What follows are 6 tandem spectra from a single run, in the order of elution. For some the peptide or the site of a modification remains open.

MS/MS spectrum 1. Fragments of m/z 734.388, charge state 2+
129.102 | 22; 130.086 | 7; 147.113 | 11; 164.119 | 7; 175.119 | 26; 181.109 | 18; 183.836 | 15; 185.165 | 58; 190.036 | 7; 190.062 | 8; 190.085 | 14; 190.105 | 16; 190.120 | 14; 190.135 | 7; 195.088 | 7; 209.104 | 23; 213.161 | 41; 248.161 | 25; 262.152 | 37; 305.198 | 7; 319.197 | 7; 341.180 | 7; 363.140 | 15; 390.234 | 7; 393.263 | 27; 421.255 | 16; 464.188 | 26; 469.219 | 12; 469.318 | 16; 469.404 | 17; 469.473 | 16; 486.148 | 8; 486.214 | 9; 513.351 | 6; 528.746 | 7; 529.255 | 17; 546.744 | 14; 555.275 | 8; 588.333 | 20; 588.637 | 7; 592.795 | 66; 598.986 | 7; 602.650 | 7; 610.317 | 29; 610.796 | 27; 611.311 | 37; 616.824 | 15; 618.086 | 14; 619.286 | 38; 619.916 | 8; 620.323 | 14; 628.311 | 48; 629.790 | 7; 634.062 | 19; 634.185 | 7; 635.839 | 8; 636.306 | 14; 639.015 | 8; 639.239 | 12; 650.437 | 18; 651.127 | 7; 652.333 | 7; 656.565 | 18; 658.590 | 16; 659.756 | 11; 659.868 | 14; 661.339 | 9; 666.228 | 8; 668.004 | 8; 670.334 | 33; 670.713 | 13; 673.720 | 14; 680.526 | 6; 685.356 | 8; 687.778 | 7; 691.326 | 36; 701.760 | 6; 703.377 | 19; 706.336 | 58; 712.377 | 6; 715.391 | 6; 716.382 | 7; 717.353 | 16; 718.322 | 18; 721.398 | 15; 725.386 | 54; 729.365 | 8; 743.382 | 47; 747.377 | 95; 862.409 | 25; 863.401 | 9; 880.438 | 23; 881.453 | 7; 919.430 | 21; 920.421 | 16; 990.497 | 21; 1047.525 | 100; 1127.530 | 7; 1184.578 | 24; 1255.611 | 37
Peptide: VIAHGKDHPTAATK + a sodium ion in place of a proton (+21.982 Da) (site open), probability 0.90
Matched peaks:
- y1+, 147.113
- y2+, 248.161
- y3+, 319.197
- y4+, 390.234
- y6+, 588.333
- y7+, 725.386
- y8+, 862.409
- y9+, 990.497
- y10+, 1047.525
- y11+, 1184.578
- y11++, 592.795
- y12+, 1255.611
- y12++, 628.311
- b2+, 213.161
- b4+, 421.255
- b7+, 743.382
- b8+, 880.438
- b13++, 661.339
- y1-H2O+, 129.102
- y1-NH3+, 130.086
- b8-NH3+, 863.401
- b13-H2O++, 652.333
- a2+, 185.165
- a4+, 393.263
- a7+, 715.391
- int PTAA, 341.180

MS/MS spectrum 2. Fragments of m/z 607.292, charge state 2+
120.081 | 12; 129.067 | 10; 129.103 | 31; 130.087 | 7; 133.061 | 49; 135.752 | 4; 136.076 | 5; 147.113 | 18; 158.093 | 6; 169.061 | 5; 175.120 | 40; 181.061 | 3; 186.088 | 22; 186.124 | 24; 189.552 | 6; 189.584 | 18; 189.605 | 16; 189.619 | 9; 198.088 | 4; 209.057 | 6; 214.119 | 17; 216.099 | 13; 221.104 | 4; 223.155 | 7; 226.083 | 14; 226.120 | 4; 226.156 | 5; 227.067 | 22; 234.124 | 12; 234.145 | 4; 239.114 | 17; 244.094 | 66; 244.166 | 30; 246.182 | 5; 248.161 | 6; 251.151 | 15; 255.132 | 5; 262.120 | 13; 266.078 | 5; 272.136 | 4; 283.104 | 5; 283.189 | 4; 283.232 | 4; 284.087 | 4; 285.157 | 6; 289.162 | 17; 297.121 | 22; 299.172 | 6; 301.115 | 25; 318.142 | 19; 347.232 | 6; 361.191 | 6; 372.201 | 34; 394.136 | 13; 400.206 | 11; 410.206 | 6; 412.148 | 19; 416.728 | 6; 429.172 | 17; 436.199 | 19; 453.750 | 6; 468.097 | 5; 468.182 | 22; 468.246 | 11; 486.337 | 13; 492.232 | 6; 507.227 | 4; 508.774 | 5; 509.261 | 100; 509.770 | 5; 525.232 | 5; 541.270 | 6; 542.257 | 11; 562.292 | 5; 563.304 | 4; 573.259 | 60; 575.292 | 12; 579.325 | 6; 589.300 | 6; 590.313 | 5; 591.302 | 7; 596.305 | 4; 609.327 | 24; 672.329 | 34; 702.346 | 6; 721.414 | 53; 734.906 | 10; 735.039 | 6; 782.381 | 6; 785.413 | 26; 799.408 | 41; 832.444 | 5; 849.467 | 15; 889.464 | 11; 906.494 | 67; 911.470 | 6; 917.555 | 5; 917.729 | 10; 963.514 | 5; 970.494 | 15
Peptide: DQGQLVHM[Oxidation]NR, probability 0.95
Matched peaks:
- y1+, 175.120
- y2+, 289.162
- y3+, 436.199
- y4+, 573.259
- y5+, 672.329
- y6+, 785.413
- y8+, 970.494
- b2+, 244.094
- b3+, 301.115
- b4+, 429.172
- b5+, 542.257
- y1-NH3+, 158.093
- y2-NH3+, 272.136
- y3-CH4SO+, 372.201
- y4-CH4SO+, 509.261
- y6-CH4SO+, 721.414
- y7-CH4SO+, 849.467
- y8-CH4SO+, 906.494
- y9-NH3++, 541.270
- b2-H2O+, 226.083
- b2-NH3+, 227.067
- b3-H2O+, 283.104
- b3-NH3+, 284.087
- b4-NH3+, 412.148
- b5-NH3+, 525.232
- a2+, 216.099
- precursor-CH4SO++, 575.292
- int GQL, 299.172

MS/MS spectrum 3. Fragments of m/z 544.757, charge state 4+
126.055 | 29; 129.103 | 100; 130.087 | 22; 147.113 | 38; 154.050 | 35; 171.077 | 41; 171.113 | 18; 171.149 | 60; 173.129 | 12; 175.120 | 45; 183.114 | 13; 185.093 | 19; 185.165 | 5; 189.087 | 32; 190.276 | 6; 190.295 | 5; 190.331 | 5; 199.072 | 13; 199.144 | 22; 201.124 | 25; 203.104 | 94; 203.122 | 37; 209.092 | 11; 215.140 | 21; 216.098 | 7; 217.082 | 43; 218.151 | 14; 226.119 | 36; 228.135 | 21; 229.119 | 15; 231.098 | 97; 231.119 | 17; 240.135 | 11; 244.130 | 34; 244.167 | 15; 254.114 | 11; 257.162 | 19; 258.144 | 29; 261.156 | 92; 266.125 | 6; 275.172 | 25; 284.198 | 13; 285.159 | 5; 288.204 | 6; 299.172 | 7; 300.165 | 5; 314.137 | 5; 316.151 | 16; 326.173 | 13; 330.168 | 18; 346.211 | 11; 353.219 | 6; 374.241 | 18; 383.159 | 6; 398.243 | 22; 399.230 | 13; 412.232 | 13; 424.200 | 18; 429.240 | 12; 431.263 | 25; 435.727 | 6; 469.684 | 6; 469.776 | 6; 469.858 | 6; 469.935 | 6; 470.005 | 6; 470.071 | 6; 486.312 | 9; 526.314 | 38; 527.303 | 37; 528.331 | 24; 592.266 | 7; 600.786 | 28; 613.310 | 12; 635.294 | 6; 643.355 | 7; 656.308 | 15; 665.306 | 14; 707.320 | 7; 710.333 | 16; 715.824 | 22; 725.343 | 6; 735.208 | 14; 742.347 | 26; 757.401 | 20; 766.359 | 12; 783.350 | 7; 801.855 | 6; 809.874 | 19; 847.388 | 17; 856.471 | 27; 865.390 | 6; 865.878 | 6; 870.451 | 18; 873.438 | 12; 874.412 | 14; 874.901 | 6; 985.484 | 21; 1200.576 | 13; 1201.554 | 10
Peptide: SEVVE[Methyl]STTESQDKENSHQK, probability 0.55; else SE[Methyl]VVESTTESQDKENSHQK, probability 0.25
Matched peaks, assuming the first:
- y1+, 147.113
- y2+, 275.172
- y3+, 412.232
- y5+, 613.310
- y6+, 742.347
- y7+, 870.451
- y7++, 435.727
- y8+, 985.484
- y10+, 1200.576
- y10++, 600.786
- y11++, 665.306
- y12++, 715.824
- y13++, 766.359
- y14++, 809.874
- b2+, 217.082
- b3+, 316.151
- y1-H2O+, 129.103
- y1-NH3+, 130.087
- y2-H2O+, 257.162
- y2-NH3+, 258.144
- y10-NH3++, 592.266
- y11-H2O++, 656.308
- y12-NH3++, 707.320
- b2-H2O+, 199.072
- a2+, 189.087
- int VE[Methyl]S, 330.168

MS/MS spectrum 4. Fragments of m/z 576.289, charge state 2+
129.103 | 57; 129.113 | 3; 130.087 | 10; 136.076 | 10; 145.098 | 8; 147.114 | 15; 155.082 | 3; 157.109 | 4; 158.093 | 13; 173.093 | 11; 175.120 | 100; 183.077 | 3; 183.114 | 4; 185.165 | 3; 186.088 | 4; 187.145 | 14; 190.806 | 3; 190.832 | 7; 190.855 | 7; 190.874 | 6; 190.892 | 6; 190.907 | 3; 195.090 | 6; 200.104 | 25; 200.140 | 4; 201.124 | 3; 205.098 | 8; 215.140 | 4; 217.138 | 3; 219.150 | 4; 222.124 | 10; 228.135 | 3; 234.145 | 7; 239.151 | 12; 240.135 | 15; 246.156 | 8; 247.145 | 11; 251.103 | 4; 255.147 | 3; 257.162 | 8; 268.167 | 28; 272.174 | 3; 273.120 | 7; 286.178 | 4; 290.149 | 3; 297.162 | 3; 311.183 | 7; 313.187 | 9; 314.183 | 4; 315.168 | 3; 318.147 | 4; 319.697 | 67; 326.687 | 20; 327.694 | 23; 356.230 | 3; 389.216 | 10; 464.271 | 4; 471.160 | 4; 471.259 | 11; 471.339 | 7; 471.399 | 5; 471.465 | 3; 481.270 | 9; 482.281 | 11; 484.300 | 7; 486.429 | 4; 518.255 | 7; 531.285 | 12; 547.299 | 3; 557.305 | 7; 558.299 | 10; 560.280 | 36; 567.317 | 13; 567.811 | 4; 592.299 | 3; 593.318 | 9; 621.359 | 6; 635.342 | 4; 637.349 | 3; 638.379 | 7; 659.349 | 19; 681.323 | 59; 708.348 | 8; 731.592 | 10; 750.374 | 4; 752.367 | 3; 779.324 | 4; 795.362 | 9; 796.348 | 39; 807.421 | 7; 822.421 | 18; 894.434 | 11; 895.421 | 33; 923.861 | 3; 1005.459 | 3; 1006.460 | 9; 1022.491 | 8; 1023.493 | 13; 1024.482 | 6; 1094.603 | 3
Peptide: KQVN[Deamidated]YEVDR, probability 0.99
Matched peaks:
- y1+, 175.120
- y2+, 290.149
- y3+, 389.216
- y4+, 518.255
- y5+, 681.323
- y6+, 796.348
- y7+, 895.421
- b2+, 257.162
- b3+, 356.230
- b4+, 471.259
- y1-H2O+, 157.109
- y1-NH3+, 158.093
- y2-NH3+, 273.120
- y6-NH3+, 779.324
- y8-H2O+, 1005.459
- y8-NH3+, 1006.460
- b2-H2O+, 239.151
- b2-NH3+, 240.135
- Imm-R, 129.113
- Imm-Y, 136.076

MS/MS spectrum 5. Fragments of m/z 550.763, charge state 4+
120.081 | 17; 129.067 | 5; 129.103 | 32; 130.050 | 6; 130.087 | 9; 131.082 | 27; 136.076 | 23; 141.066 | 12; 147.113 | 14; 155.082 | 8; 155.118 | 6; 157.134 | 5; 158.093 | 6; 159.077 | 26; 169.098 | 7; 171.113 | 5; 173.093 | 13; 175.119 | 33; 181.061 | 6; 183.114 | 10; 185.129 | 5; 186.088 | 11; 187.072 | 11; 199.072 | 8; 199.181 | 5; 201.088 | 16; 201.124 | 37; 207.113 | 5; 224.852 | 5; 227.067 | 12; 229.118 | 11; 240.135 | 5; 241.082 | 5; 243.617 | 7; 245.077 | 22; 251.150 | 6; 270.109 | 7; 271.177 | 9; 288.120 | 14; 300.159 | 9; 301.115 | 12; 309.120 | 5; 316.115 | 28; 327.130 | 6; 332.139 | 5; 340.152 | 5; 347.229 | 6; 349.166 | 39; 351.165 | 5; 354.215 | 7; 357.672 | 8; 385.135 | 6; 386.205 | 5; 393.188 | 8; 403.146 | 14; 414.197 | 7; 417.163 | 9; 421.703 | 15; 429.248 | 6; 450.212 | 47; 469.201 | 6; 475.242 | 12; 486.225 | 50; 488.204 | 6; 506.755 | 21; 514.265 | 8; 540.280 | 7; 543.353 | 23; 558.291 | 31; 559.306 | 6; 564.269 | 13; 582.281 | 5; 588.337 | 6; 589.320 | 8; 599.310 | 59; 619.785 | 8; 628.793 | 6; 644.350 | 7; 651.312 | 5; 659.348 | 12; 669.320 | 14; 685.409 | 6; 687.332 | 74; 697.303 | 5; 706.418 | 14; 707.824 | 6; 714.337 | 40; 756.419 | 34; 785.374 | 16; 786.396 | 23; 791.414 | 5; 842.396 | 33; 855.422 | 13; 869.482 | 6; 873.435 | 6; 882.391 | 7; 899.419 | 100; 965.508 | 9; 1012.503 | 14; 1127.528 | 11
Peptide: KAATGEEVSAEDLGGADLHC[+71.0371]R, probability 0.90
Matched peaks:
- y1+, 175.119
- y2+, 349.166
- y3+, 486.225
- y3++, 243.617
- y4+, 599.310
- y4++, 300.159
- y5+, 714.337
- y5++, 357.672
- y6+, 785.374
- y6++, 393.188
- y7+, 842.396
- y7++, 421.703
- y8+, 899.419
- y8++, 450.212
- y9+, 1012.503
- y9++, 506.755
- y10+, 1127.528
- y10++, 564.269
- y11++, 628.793
- y13++, 707.824
- b3+, 271.177
- b5+, 429.248
- b6+, 558.291
- b7+, 687.332
- b8+, 786.396
- b9+, 873.435
- b13++, 651.312
- y1-NH3+, 158.093
- y2-NH3+, 332.139
- y3-NH3+, 469.201
- y4-NH3+, 582.281
- y8-NH3+, 882.391
- y11-H2O++, 619.785
- b2-NH3+, 183.114
- b4-H2O+, 354.215
- b6-H2O+, 540.280
- b7-H2O+, 669.320
- b9-H2O+, 855.422
- int GA, 129.067
- int TG-CO, 131.082
- int TG-H2O, 141.066
- int AT-H2O, 155.082
- int TG, 159.077
- int LG, 171.113
- int AT, 173.093
- int GGA, 186.088
- int GE, 187.072
- int AE, 201.088
- int EV-CO, 201.124
- int ED-H2O, 227.067
- int EV, 229.118
- int ED, 245.077
- int LH, 251.150
- int TGE-H2O, 270.109
- int TGE, 288.120
- int GGAD, 301.115
- int GEE, 316.115
- int SAED, 403.146
- int TGEE, 417.163

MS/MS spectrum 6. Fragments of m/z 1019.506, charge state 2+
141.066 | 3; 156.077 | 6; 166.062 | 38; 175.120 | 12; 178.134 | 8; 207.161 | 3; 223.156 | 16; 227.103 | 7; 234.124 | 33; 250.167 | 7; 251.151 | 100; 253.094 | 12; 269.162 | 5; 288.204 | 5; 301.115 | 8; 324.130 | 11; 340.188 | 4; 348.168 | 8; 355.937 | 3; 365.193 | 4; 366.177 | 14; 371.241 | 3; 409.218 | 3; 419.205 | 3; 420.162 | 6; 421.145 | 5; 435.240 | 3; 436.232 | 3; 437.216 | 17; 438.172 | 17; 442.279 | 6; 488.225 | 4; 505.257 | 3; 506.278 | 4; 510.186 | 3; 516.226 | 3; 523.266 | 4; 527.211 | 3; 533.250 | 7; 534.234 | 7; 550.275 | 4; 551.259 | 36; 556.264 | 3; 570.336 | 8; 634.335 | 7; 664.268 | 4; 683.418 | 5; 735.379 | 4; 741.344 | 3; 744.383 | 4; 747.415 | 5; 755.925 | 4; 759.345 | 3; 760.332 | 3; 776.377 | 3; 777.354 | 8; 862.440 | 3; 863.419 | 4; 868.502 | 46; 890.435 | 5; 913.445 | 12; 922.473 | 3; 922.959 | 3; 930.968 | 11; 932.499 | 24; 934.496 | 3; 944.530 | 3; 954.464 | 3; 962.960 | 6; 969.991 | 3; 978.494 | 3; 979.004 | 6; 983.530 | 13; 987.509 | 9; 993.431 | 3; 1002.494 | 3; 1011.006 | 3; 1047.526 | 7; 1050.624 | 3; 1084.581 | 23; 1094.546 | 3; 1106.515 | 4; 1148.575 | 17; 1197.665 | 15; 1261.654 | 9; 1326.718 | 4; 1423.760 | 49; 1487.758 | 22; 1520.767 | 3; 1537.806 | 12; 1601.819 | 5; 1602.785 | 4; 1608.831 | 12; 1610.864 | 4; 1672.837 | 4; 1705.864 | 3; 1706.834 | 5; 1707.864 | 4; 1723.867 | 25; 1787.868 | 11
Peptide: IHN[Deamidated]ANPELTDGQIQAM[Oxidation]LR, probability 0.95; else IHNAN[Deamidated]PELTDGQIQAM[Oxidation]LR, probability 0.05
Matched peaks, assuming the first:
- y1+, 175.120
- y2+, 288.204
- y3+, 435.240
- y4+, 506.278
- y5+, 634.335
- y6+, 747.415
- y8+, 932.499
- y9+, 1047.526
- y10+, 1148.575
- y11+, 1261.654
- y13+, 1487.758
- y13++, 744.383
- y15+, 1672.837
- y16+, 1787.868
- y17++, 962.960
- b2+, 251.151
- b3+, 366.177
- b4+, 437.216
- b5+, 551.259
- b7+, 777.354
- b8+, 890.435
- b10+, 1106.515
- y3-CH4SO+, 371.241
- y4-CH4SO+, 442.279
- y5-CH4SO+, 570.336
- y6-CH4SO+, 683.418
- y8-CH4SO+, 868.502
- y9-CH4SO+, 983.530
- y10-CH4SO+, 1084.581
- y11-CH4SO+, 1197.665
- y13-CH4SO+, 1423.760
- y13-H2O++, 735.379
- y14-CH4SO+, 1537.806
- y15-CH4SO+, 1608.831
- y16-CH4SO+, 1723.867
- y17-CH4SO++, 930.968
- b3-H2O+, 348.168
- b4-H2O+, 419.205
- b5-H2O+, 533.250
- b5-NH3+, 534.234
- b7-H2O+, 759.345
- b7-NH3+, 760.332
- a2+, 223.156
- a4+, 409.218
- a5+, 523.266
- a8+, 862.440
- precursor-CH4SO++, 987.509
- int PE, 227.103
- int HN[Deamidated], 253.094
- int N[Deamidated]AN, 301.115
- int HN[Deamidated]A, 324.130
- int PEL, 340.188
- int HN[Deamidated]AN, 438.172
- int PELTD, 556.264

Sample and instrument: The sample under study is from Homo sapiens. Conditions of this sample: strain: HEK293T; material: cells; genotype: SFB tag knock-in at endogenous RIF1 N-terminus; treatment: bait: SFB-RIF1; extract: soluble fraction, tandem affinity purification. Protease used: trypsin. Mass spectrometer Q Exactive HF, fragmentation HCD.